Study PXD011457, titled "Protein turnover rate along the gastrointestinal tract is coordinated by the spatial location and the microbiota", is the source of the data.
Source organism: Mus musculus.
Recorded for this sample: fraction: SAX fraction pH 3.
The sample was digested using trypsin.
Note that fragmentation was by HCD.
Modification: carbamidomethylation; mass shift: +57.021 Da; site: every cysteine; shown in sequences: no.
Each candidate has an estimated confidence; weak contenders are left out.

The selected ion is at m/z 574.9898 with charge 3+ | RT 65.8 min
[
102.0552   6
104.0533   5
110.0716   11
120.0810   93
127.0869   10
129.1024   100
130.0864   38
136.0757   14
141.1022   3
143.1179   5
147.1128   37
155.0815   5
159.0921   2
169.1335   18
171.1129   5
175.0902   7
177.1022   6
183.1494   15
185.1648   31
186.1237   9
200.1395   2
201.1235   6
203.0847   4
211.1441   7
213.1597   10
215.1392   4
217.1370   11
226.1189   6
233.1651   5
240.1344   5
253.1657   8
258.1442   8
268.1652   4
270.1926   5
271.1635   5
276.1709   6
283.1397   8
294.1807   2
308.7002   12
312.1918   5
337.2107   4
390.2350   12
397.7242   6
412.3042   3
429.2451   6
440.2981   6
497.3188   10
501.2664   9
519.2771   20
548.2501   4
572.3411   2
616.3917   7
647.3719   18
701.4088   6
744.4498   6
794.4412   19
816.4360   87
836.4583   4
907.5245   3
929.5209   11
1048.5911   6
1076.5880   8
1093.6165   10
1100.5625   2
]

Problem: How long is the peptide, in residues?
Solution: Residue count: 16.

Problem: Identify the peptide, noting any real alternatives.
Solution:
1. IRGIGFGDIFKEGSVK 99%

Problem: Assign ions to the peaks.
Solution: {"y1+": 147.11, "y4+": 390.24, "y5+": 519.28, "y6+": 647.37, "y7+": 794.44, "y7++": 397.72, "y8+": 907.52, "b2+": 270.19, "b4+": 440.30, "b5+": 497.32, "b7+": 701.41, "b8+": 816.44, "b9+": 929.52, "b10+": 1076.59, "y1-H2O+": 129.10, "y1-NH3+": 130.09, "y5-H2O+": 501.27, "b2-NH3+": 253.17, "b2-NH3++": 127.09, "a4+": 412.30, "a10+": 1048.59, "internal GI-CO": 143.12, "internal GI": 171.11, "internal KE-H2O": 240.13, "internal KE": 258.14, "internal FK": 276.17, "imm(E)": 102.06, "imm(F)": 120.08}

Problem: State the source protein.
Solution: CD2-associated protein (Cd2ap, Q9JLQ0), residues 211 to 226.

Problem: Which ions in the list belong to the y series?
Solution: y1, y4, y5, y6, y7 and y8.

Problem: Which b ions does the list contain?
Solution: b2, b4, b5, b7, b8, b9 and b10.

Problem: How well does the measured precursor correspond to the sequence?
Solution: Expected m/z 574.9894; deviation +0.6 ppm.